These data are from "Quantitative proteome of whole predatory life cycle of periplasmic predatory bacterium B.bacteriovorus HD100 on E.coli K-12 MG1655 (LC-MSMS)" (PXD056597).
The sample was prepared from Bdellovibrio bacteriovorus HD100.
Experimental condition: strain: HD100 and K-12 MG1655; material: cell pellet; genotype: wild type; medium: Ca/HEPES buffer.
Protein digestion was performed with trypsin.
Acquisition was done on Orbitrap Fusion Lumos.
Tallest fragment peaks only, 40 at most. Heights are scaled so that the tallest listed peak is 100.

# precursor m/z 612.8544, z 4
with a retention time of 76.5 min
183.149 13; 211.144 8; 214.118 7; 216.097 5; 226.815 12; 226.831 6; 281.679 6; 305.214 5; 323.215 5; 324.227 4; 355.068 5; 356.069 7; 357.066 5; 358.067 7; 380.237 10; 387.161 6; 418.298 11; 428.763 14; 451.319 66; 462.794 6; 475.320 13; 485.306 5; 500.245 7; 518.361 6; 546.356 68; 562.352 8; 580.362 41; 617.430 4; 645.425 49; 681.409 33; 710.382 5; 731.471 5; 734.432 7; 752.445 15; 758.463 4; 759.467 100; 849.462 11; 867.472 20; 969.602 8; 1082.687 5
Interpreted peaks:
mz,ion
451.319,y1+
580.362,y2+
681.409,y3+
752.445,y4+
867.472,y5+
418.298,b1+
475.320,b2+
546.356,b3+
645.425,b4+
759.467,b5+
969.602,b7+
1082.687,b8+
562.352,y2-H2O+
281.679,y2-H2O++
734.432,y4-H2O+
849.462,y5-H2O+
518.361,a3+
617.430,a4+
731.471,a5+
183.149,internal PI-CO
211.144,internal PI
214.118,internal VN
324.227,internal PIL
305.214,intact tag
Candidate: (tmtpro)-IGAVNPILTQGNVDATEK(tmtpro) - 0.45; alternatively (tmtpro)-IGAVNPILSQGNIDATEK(tmtpro) - 0.45
The evidence is split between these peptides.